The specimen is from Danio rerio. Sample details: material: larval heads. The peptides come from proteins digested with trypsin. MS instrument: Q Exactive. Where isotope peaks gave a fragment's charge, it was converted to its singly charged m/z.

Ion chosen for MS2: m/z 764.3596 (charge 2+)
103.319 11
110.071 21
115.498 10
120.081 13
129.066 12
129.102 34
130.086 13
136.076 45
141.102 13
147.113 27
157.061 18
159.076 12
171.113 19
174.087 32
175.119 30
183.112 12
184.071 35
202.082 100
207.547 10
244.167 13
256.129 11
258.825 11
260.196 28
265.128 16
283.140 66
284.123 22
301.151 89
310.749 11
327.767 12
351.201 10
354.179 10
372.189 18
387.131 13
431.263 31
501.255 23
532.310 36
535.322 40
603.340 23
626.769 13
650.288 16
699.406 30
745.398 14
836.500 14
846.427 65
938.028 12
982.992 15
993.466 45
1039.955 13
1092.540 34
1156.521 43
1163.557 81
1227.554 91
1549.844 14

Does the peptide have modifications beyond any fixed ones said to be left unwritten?
Yes - oxidation on M6.

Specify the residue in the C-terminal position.
Lysine, i.e. K.

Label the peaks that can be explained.
147.113: y1 +K; 260.196: y2 +L; 431.263: y4 +GN; 532.310: y5 +T; 603.340: y6 +A; 846.427: y8 +DQ; 993.466: y9 +M[Oxidation]; 1156.521: y10 +Y; 1227.554: y11 +A; 202.082: b2 +NS; 301.151: b3 +V; 372.189: b4 +A; 129.102: y1-H2O; 130.086: y1-NH3; 184.071: b2-H2O; 283.140: b3-H2O; 284.123: b3-NH3; 354.179: b4-H2O; 174.087: a2; 159.076: TG internal; 171.113: VA internal; 136.076: imm(Y)

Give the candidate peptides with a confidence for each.
NSVAYM[Oxidation]DQATGNLK
Conf.: 0.99

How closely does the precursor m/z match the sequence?
theoretical_mz=764.3590; error=+0.7 ppm.

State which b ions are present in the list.
b2, b3 and b4.

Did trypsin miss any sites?
None present.